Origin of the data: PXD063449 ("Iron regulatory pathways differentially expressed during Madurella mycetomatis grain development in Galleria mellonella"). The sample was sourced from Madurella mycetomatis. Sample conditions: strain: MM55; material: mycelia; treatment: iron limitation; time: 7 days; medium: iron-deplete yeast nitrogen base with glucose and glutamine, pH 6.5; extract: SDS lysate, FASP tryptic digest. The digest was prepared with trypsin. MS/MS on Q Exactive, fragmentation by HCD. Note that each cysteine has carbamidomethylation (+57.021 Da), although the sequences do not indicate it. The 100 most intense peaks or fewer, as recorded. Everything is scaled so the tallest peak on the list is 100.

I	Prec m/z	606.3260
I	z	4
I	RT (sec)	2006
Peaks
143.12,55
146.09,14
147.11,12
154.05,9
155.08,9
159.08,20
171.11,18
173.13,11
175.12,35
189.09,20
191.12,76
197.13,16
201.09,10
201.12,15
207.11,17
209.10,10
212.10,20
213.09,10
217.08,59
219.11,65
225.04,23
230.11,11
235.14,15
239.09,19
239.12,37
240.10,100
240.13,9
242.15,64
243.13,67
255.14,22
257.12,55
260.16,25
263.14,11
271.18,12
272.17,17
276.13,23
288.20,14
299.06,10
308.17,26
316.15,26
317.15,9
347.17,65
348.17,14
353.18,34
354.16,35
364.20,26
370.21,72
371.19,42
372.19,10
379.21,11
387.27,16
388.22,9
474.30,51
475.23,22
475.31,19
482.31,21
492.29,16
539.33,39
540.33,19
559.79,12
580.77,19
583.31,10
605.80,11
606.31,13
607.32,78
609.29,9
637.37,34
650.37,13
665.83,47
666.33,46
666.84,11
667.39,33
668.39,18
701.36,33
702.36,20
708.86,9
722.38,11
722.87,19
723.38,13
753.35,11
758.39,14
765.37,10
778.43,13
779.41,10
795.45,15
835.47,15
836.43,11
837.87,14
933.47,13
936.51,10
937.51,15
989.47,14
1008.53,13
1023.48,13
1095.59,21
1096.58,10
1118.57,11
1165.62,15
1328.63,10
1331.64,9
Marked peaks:
| m/z | ion |
|---|---|
| 143.12 | a2 |
| 665.83 | b13++ |
| 666.33 | b13++ M+1 |
| 539.33 | y5 |
| 175.12 | y1 |
| 667.39 | y6 |
| 308.17 | b3 |
| 255.14 | y2-NH3 |
| 482.31 | y4 |
| 540.33 | y5 M+1 |
| 171.11 | b2 |
| 668.39 | y6 M+1 |
| 272.17 | y2 |
| 795.45 | y7 |
| 778.43 | y7-NH3 |
| 559.79 | b11++ |
| 379.21 | b4 |
| 666.84 | b13++ M+2 |
| 1118.57 | b11 |
| 722.38 | b14++ |
Top candidate: IGHAQAGREPTPDLALQQGPLPR
Confidence: 99%
Other contenders: none close
Modified residues: none
Precursor error: -5.3 ppm
Matched intensity: 21%
Backbone bonds with an ion: 12 of 22
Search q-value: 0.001
Source protein: EH domain-containing and endocytosis protein 1 (MMYC01_202296, A0A175W8G0)
Location: 85-107
Taxon: Madurella mycetomatis
Specificity: one end was not made by the enzyme
Order taken from the database: I1-G2, Q5-T11, P12-D13, A15-L16, P20-L21